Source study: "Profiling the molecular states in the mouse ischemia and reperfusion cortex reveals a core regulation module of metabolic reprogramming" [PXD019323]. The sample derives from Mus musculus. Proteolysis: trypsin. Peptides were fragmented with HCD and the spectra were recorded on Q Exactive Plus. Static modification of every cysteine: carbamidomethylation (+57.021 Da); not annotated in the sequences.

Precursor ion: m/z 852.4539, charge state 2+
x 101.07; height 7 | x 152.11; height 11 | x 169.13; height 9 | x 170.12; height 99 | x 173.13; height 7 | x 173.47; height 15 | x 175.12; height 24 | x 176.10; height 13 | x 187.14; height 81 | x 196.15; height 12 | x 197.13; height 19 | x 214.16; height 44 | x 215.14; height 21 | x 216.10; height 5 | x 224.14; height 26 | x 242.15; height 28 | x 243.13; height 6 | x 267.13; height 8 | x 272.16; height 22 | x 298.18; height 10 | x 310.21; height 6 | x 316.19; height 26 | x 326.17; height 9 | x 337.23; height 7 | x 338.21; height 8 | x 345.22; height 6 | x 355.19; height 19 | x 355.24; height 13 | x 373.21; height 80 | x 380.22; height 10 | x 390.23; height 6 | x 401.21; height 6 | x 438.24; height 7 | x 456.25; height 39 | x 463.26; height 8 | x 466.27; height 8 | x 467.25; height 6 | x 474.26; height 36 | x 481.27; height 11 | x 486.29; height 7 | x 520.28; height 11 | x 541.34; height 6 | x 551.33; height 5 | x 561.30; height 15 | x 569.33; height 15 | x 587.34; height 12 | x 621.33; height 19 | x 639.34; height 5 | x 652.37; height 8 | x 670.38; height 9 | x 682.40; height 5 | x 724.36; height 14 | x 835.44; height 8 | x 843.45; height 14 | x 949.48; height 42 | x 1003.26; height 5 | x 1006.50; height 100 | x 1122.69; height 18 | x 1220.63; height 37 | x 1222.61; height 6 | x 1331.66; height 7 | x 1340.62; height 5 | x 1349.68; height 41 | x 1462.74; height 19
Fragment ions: 175.12 is y(1), 561.30 is y(5), 724.36 is y(6), 949.48 is y(8), 1006.50 is y(9), 1220.63 is y(10), 1349.68 is y(11), 242.15 is b(2), 355.24 is b(3), 1331.66 is y(11)-H2O, 224.14 is b(2)-H2O, 337.23 is b(3)-H2O, 338.21 is b(3)-NH3, 466.27 is b(4)-H2O, 467.25 is b(4)-NH3, 101.07 is a(1), 214.16 is a(2), 843.45 is parent-H2O++, 401.21 is int. EK[+86.0368]G
Best match: QLIEK[+86.0368]GPQYGSLER
P(correct): 0.90
Alternative assignments: none
Modifications: hydroxyisobutyrylation on K5; Elemental formula: C75H122N20O25; Share of listed intensity explained: 37%; From protein: Protein kinase C and casein kinase substrate in neurons protein 1 (Pacsin1, Q61644); Residues: 66-79; Species: Mus musculus